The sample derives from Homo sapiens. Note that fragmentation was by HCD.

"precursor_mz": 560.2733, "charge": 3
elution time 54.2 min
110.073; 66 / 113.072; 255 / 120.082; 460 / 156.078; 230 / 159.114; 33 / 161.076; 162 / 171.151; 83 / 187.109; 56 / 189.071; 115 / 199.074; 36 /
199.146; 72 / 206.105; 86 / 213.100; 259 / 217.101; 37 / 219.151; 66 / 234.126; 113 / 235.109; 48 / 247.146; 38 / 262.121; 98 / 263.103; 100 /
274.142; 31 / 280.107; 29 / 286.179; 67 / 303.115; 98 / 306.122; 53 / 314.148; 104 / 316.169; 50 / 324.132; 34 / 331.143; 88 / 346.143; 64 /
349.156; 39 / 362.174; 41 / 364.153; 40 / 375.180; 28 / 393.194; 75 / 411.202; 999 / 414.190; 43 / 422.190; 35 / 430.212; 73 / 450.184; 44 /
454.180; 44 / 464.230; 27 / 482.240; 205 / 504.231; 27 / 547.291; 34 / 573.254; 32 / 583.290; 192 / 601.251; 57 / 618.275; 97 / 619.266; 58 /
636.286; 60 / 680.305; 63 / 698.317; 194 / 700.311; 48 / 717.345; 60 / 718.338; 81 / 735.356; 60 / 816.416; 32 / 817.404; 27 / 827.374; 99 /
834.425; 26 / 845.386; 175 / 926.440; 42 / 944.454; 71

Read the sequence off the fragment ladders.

A precursor at m/z 560.2733 with charge 3+ means a neutral mass of 1677.798 Da.

y series, read from the C-terminus, beginning at water plus a proton (19.018):
y1 156.078: +137.060 = H
y2 213.100: +57.022 = G
y3 314.148: +101.048 = T
y4 411.202: +97.054 = P
y5 482.240: +71.038 = A
y6 583.290: +101.050 = T
y7 698.317: +115.027 = D
y8 845.386: +147.069 = F
y9 944.454: +99.068 = V
The last y ion falls 734.35 short of MH+, which corresponds to a gap that this step does not resolve

b ions, from the N-terminus, starting at a proton (1.007):
b2 189.071: +188.064 = a gap, perhaps G + M, or S + T
b3 303.115: +114.044 = N
b4 450.184: +147.069 = F
b6 636.286: +186.102 = a gap, perhaps S + V
b7 735.356: +99.070 = V
b8 834.425: +99.069 = V

Partial sequence: [188.064]NF[186.102]VVFDTAPTGH.

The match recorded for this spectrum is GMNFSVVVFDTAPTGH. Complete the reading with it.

188.064 Da is GM, whose residues add up to 188.062.
186.102 Da is SV, whose residues add up to 186.100.
Whole peptide: calculated 1677.782 Da, measured 1677.798.

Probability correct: 99%
Annotated peaks:
- Imm-H, 110.073
- Imm-F, 120.082
- y1, 156.078
- int(SV-CO), 159.114
- a2, 161.076
- int(VV-CO), 171.151
- int(SV), 187.109
- b2, 189.071
- int(VV), 199.146
- y4++, 206.105
- y2, 213.100
- int(VF-CO), 219.151
- int(NF-CO), 234.126
- int(FS), 235.109
- int(VF), 247.146
- int(NF), 262.121
- int(FD), 263.103
- int(SVV), 286.179
- b3, 303.115
- y3, 314.148
- int(NFS-H2O), 331.143
- int(FDT-H2O), 346.143
- int(NFS), 349.156
- int(VFD), 362.174
- int(FDT), 364.153
- y4-H2O, 393.194
- y4, 411.202
- y8-H2O++, 414.190
- a4, 422.190
- b4, 450.184
- y5-H2O, 464.230
- y5, 482.240
- y6, 583.290
- b6-H2O, 618.275
- b6-NH3, 619.266
- b6, 636.286
- y7-H2O, 680.305
- y7, 698.317
- b7-H2O, 717.345
- b7, 735.356
- b8-H2O, 816.416
- b8-NH3, 817.404
- y8-H2O, 827.374
- b8, 834.425
- y8, 845.386
- y9-H2O, 926.440
- y9, 944.454